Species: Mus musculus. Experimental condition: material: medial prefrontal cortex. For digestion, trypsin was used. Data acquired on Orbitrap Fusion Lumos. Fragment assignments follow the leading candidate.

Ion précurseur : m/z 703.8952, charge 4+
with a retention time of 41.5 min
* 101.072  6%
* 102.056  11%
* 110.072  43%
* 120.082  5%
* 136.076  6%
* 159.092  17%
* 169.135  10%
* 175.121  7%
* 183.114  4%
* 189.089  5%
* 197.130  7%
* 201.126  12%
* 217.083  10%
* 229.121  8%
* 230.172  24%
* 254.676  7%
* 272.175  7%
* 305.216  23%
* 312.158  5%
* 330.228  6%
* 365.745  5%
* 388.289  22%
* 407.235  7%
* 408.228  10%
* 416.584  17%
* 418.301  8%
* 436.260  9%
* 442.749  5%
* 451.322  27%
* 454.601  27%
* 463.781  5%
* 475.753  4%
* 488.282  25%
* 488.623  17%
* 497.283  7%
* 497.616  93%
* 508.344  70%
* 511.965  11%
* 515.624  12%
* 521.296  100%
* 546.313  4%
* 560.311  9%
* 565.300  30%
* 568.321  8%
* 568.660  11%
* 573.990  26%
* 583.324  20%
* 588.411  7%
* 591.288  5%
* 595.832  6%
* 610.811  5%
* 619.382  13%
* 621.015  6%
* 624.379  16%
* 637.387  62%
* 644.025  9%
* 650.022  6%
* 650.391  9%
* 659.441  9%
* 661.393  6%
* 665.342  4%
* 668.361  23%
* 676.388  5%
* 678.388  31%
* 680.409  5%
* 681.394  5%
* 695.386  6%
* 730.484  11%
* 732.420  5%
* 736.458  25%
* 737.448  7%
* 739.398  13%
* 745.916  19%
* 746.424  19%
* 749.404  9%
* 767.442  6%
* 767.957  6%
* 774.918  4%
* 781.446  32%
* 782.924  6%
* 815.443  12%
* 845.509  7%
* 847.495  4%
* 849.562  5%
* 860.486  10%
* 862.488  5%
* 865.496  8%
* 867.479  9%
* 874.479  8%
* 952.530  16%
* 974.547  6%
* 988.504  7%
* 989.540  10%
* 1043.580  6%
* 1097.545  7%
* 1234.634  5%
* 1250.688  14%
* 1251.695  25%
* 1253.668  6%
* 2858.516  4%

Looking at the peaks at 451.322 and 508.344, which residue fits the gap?
gap=57.022; residue=glycine (G); residue mass=57.021

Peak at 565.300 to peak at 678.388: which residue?
The two peaks differ by 113.088; this matches leucine or isoleucine (L/I), residue mass 113.084.

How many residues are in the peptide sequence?
Peptide length = 16 residues.

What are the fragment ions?
y1 at 451.322, y2 at 508.344, y2++ at 254.676, y3 at 637.387, y4 at 736.458, y5 at 865.496, y6 at 952.530, y8 at 1251.695, b1 at 436.260, b2 at 565.300, b3 at 678.388, b4 at 815.443, b4++ at 408.228, b5++ at 624.379, b5+++ at 416.584, b6++ at 681.394, b6+++ at 454.601, b7++ at 745.916, b7+++ at 497.616, b8++ at 781.446, b8+++ at 521.296, b9++ at 874.479, b9+++ at 583.324, b10+++ at 621.015, b11++ at 974.547, b11+++ at 650.022, y3-H2O at 619.382, y5-H2O at 847.495, a3 at 650.391, int LS-H2O at 183.114, int SE-CO at 189.089, int LS at 201.126, int SE at 217.083, int EV at 229.121, imm. E at 102.056, imm. H at 110.072, imm. W at 159.092, tag ion at 305.216, b7++ M+1 at 746.424

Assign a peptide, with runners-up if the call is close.
[TMTpro]-MEIHK[TMTpro]NEAWLSEVEGK[TMTpro]
Estimated confidence: secure, 99%

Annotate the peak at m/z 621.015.
Assignment for m/z 621.015: b10+++, i.e. the first 10 residues (MEIHKNEAWL), charge 3+.